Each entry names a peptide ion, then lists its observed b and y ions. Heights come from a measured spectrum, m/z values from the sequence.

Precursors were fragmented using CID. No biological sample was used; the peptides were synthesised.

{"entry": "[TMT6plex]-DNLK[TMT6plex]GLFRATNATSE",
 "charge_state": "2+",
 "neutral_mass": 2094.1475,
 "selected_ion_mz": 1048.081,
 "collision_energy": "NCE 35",
 "MZ": [1750.965, 1636.922, 1523.838, 1402.857, 1246.756, 1166.580, 1109.559, 1099.688, 996.474, 986.604, 974.554, 931.038, 929.582, 880.515, 875.986, 849.406, 844.996, 818.965, 787.975, 762.423, 737.451, 701.932, 693.305, 623.882, 572.324, 459.240, 345.197],
 "height": [8, 2, 5, 1, 4, 12, 3, 5, 7, 6, 23, 7, 10, 10, 100, 7, 28, 4, 7, 2, 4, 11, 2, 1, 3, 3, 5],
 "ion": ["y14", "y13", "y12", "b8", "b7", "y11", "y10", "b6", "y9", "b5", "b14(2+)", "b13(2+)", "b4", "b12(2+)", "y14(2+)", "y8", "b11(2+)", "y13(2+)", "b10(2+)", "y12(2+)", "b9(2+)", "b8(2+)", "y7", "b7(2+)", "b3", "b2", "b1"]}

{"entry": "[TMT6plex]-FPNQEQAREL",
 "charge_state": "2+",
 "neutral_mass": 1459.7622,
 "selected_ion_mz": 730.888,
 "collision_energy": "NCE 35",
 "MZ": [1084.538, 1044.531, 987.485, 973.494, 873.442, 845.435, 745.384, 716.393, 665.341, 616.341, 600.820, 588.334, 542.773, 494.246, 488.283, 417.246, 377.239],
 "height": [100, 7, 3, 9, 5, 19, 3, 9, 33, 18, 32, 5, 4, 1, 4, 3, 39],
 "ion": ["y9", "b7", "y8", "b6", "y7", "b5", "y6", "b4", "b9(2+)", "y5", "b8(2+)", "b3", "y9(2+)", "y8(2+)", "y4", "y3", "b1"]}

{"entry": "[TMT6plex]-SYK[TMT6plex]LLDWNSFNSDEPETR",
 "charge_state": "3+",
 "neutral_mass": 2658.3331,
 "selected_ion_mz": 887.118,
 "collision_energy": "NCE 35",
 "MZ": [1596.656, 1481.629, 1478.841, 1295.550, 1243.118, 1192.594, 1181.507, 1178.719, 1172.076, 1094.475, 1090.545, 1079.547, 1063.692, 1015.025, 957.512, 950.608, 947.406, 913.996, 856.974, 855.374, 837.523, 833.364, 798.832, 783.440, 746.332, 741.318, 739.924, 682.903, 631.305, 591.257, 589.863, 532.349, 502.262, 480.266, 475.807, 419.265, 405.209, 317.202, 276.167],
 "height": [3, 17, 1, 4, 4, 14, 9, 11, 3, 7, 1, 29, 3, 73, 4, 4, 8, 7, 8, 27, 5, 7, 3, 8, 11, 10, 21, 7, 30, 11, 100, 10, 22, 1, 8, 4, 2, 1, 6],
 "ion": ["y13", "y12", "b8", "y11", "b17(2+)", "b16(2+)", "y10", "b6", "y17(2+)", "y9", "y16(2+)", "b14(2+)", "b5", "b13(2+)", "b12(2+)", "b4", "y8", "b11(2+)", "b10(2+)", "y14(2+)", "b3", "y7", "y13(2+)", "b9(2+)", "y6", "y12(2+)", "b8(2+)", "b7(2+)", "y5", "y10(2+)", "b6(2+)", "b5(2+)", "y4", "b2", "b4(2+)", "b3(2+)", "y3", "b1", "y2"]}

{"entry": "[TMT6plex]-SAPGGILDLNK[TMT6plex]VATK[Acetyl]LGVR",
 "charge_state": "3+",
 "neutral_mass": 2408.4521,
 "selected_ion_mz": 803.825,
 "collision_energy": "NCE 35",
 "MZ": [1469.937, 1356.852, 1242.810, 1167.657, 1118.177, 1068.643, 1053.614, 1047.136, 1040.133, 1011.617, 983.591, 963.091, 940.530, 934.580, 906.069, 898.538, 885.552, 849.527, 848.014, 825.503, 812.495, 792.985, 786.483, 762.961, 735.472, 715.446, 712.419, 678.930, 621.908, 614.398, 599.335, 542.314, 444.293, 388.239, 331.209, 317.202],
 "height": [2, 2, 2, 2, 19, 11, 2, 14, 5, 53, 7, 6, 38, 4, 3, 8, 10, 4, 10, 4, 6, 4, 15, 19, 100, 6, 6, 5, 6, 3, 5, 3, 3, 12, 1, 7],
 "ion": ["y11", "y10", "y9", "b10", "b18(2+)", "b17(2+)", "b9", "y18(2+)", "b16(2+)", "y17(2+)", "b15(2+)", "y16(2+)", "b8", "y15(2+)", "y14(2+)", "b14(2+)", "y8", "y13(2+)", "b13(2+)", "b7", "b12(2+)", "y12(2+)", "y7", "b11(2+)", "y11(2+)", "y6", "b6", "y10(2+)", "y9(2+)", "y5", "b5", "b4", "y4", "b2", "y3", "b1"]}

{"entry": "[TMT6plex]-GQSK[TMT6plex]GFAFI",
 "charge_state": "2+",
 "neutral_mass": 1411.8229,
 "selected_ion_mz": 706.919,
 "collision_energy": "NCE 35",
 "MZ": [1134.667, 1126.646, 1063.630, 998.587, 916.562, 911.555, 859.540, 641.371, 567.837, 554.297, 532.319, 502.282, 458.784, 430.274, 415.250, 287.192],
 "height": [2, 3, 1, 5, 1, 3, 2, 100, 61, 15, 45, 3, 6, 8, 4, 2],
 "ion": ["b7", "y8", "b6", "y7", "b5", "y6", "b4", "b8(2+)", "b7(2+)", "y5", "b6(2+)", "b3", "b5(2+)", "b4(2+)", "b2", "b1"]}

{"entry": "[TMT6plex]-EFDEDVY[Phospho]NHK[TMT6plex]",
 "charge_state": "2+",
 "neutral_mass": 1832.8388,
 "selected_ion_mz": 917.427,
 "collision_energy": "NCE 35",
 "MZ": [1475.641, 1458.578, 1328.572, 1321.519, 1213.545, 1207.476, 1084.503, 969.476, 964.446, 870.407, 865.378, 750.351, 738.324, 729.792, 664.790, 627.378, 621.308, 607.276, 542.755, 513.335, 506.281, 376.276, 359.213],
 "height": [10, 14, 8, 11, 27, 6, 17, 46, 16, 28, 80, 24, 6, 6, 1, 10, 100, 1, 1, 14, 9, 26, 16],
 "ion": ["y9", "b9", "y8", "b8", "y7", "b7", "y6", "y5", "b6", "y4", "b5", "b4", "y9(2+)", "b9(2+)", "y8(2+)", "y3", "b3", "y7(2+)", "y6(2+)", "y2", "b2", "y1", "b1"]}